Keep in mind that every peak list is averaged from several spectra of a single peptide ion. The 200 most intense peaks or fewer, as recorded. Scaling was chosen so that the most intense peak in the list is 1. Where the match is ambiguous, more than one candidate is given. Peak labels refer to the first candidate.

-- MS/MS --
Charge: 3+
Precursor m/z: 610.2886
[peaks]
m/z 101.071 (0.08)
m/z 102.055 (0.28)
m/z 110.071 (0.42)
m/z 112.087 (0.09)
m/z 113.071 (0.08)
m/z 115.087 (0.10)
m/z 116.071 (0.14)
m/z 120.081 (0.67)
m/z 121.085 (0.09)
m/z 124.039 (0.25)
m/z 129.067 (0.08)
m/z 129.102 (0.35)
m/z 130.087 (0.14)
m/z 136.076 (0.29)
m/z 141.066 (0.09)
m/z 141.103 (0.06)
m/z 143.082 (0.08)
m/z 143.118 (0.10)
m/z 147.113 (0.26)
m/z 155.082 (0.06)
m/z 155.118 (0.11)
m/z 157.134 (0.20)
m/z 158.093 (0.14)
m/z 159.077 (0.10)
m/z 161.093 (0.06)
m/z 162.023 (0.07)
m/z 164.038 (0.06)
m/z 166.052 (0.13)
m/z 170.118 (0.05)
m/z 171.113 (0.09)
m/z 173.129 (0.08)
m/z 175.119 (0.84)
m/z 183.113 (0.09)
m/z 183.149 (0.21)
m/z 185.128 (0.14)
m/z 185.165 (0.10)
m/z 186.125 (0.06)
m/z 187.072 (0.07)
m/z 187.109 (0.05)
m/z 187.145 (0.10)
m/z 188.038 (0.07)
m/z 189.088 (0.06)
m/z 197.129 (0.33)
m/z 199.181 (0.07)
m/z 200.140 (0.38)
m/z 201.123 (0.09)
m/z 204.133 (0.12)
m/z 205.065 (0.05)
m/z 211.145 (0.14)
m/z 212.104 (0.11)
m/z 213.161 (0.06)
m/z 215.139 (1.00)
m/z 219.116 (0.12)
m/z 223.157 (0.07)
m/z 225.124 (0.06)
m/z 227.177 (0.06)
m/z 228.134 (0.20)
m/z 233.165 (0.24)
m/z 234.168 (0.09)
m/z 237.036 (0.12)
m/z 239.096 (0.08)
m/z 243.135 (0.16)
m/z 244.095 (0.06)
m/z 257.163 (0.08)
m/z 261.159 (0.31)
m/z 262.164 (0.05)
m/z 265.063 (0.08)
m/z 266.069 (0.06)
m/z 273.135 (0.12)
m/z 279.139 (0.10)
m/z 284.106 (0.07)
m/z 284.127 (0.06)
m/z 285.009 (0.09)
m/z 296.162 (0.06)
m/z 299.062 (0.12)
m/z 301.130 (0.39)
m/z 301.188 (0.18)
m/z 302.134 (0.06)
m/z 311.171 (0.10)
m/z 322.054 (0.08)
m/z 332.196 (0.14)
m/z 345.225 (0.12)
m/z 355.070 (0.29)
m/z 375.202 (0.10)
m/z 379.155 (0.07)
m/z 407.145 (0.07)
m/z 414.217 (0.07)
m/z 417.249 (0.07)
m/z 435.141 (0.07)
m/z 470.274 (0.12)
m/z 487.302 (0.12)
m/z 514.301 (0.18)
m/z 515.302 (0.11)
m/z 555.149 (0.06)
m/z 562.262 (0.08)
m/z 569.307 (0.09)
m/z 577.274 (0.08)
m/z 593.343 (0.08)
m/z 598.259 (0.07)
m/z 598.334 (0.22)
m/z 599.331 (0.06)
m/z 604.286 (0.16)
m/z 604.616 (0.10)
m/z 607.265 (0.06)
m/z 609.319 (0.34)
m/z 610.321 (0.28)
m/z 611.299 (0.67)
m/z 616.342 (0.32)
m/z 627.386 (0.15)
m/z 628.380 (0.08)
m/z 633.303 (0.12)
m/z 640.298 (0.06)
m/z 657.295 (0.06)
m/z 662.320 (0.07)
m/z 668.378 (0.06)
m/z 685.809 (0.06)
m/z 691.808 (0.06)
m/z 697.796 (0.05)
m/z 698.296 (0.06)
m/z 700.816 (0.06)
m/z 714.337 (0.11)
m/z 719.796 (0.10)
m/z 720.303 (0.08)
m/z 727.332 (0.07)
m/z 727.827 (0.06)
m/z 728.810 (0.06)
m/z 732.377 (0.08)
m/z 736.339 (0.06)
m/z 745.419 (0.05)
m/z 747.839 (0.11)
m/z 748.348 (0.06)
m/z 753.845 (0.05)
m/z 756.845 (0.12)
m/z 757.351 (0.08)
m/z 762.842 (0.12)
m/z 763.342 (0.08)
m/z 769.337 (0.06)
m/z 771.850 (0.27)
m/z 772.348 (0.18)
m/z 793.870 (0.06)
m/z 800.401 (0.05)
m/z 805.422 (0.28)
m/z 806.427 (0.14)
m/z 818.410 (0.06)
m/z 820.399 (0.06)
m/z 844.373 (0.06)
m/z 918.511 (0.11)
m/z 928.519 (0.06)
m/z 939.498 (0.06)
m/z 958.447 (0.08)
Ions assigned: 175.119 y1, 487.302 y4, 616.342 y5, 818.410 y7, 158.093 y1-NH3, 257.163 y2-NH3, 470.274 y4-NH3, 598.334 y5-H2O, 714.337 y6-NH3, 800.401 y7-H2O, 604.286 parent-H2O^3, 102.055 imm(E), 112.087 imm(R-NH3), 599.331 y5-H2O+i, 604.616 parent-H2O^3+i
Matches:
1) ELAASGVMLTSDENVVR and a potassium ion in place of a proton (+37.956 Da), position not fixed by the fragments	low, 60%

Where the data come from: Organism of origin: Escherichia coli. Tandem mass spectra were obtained by HCD.